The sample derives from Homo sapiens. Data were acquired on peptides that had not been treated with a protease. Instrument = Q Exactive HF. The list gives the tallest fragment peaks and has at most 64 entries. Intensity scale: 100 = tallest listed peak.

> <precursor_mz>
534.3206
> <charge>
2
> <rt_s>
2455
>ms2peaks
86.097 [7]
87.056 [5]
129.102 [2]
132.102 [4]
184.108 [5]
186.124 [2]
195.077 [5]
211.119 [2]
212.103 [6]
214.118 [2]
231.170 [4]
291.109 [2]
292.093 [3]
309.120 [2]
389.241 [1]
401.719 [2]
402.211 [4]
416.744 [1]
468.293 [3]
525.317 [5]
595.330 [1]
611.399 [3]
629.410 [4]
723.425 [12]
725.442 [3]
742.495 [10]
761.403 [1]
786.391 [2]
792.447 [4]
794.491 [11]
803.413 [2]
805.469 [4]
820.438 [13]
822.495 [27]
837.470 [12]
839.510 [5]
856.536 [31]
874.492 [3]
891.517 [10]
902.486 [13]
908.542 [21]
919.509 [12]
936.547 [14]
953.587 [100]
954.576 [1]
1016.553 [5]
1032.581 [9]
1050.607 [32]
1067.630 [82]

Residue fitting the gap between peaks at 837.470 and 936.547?
Difference 99.077, in line with valine (V) (residue mass 99.068).

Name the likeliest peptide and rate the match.
NPNLRKNVL
Confidence: very strong, 99%

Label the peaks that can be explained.
86.097 imm. L/I, 87.056 a(1), 132.102 y(1), 184.108 a(2), 186.124 internal-NV-CO, 195.077 b(2)-NH3, 212.103 b(2), 214.118 internal-NV, 231.170 y(2), 309.120 b(3)-NH3, 525.317 parent-H2O++, 595.330 b(5), 629.410 y(5), 723.425 b(6), 742.495 y(6), 820.438 b(7)-NH3, 837.470 b(7), 839.510 y(7)-NH3, 856.536 y(7), 908.542 a(8), 919.509 b(8)-NH3, 936.547 b(8), 953.587 y(8), 1067.630 parent

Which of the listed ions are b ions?
b2, b5, b6, b7 and b8.